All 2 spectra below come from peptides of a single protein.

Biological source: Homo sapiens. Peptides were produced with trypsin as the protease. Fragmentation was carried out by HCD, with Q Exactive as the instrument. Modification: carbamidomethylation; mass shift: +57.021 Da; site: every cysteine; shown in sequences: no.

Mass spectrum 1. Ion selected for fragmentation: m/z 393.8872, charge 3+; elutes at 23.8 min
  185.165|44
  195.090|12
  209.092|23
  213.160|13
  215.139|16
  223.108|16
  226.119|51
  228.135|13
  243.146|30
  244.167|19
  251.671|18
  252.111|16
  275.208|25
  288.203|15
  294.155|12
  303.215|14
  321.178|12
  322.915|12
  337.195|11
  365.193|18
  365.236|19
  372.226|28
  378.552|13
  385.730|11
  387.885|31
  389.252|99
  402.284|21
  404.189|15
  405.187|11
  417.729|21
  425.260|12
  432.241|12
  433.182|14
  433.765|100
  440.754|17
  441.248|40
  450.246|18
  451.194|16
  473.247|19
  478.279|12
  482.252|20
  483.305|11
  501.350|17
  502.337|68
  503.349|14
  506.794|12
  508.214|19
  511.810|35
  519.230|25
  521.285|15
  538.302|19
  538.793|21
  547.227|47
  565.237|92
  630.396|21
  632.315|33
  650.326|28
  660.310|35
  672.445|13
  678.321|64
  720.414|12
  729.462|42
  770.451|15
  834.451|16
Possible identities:
1. [+27.9949]-EGVHGGLINKK, strong, 90%
Assigned peaks:
m/z 195.090: int. HG
m/z 228.135: int. IN
m/z 243.146: int. NK
m/z 251.671: y4(2+)
m/z 252.111: int. HGG
m/z 275.208: y2
m/z 294.155: int. GVH
m/z 365.193: int. HGGL
m/z 365.236: y7(2+)
m/z 372.226: y3-NH3
m/z 387.885: precursor-H2O(3+)
m/z 389.252: y3
m/z 433.182: b4-H2O
m/z 433.765: y8(2+)
m/z 451.194: b4
m/z 502.337: y4
m/z 508.214: b5
m/z 511.810: y10(2+)
m/z 547.227: b6-H2O
m/z 565.237: b6
m/z 650.326: a7
m/z 660.310: b7-H2O
m/z 672.445: y6
m/z 678.321: b7
m/z 729.462: y7

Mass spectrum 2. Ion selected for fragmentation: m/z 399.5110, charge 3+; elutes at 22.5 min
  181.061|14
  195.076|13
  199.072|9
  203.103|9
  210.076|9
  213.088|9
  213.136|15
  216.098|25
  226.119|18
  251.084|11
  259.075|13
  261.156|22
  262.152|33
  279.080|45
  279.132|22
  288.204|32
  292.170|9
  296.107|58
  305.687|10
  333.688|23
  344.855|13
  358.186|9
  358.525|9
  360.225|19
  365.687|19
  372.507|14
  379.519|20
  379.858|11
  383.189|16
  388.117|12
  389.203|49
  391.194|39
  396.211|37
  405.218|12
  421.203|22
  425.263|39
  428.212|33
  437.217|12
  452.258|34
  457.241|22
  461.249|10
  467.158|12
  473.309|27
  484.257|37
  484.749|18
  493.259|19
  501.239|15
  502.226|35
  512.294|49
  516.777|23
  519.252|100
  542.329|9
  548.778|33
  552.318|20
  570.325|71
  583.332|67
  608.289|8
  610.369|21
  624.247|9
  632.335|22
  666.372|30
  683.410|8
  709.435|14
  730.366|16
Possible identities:
1. CYE[+14.0157]M[+15.9949]ASHLR, strong, 90%
Assigned peaks:
m/z 213.136: y3(2+)
m/z 288.204: y2
m/z 292.170: y5(2+)
m/z 296.107: a2
m/z 333.688: y6-CH4SO(2+)
m/z 365.687: y6(2+)
m/z 405.218: y7-CH4SO(2+)
m/z 425.263: y3
m/z 428.212: y7-H2O(2+)
m/z 437.217: y7(2+)
m/z 467.158: b3
m/z 512.294: y4
m/z 583.332: y5
m/z 666.372: y6-CH4SO
m/z 730.366: y6

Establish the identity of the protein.
Profilin-1 (PFN1, P07737).

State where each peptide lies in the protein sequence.
EGVHGGLINKK (117-127), CYEMASHLR (128-136).

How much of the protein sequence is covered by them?
20/140 residues (14%).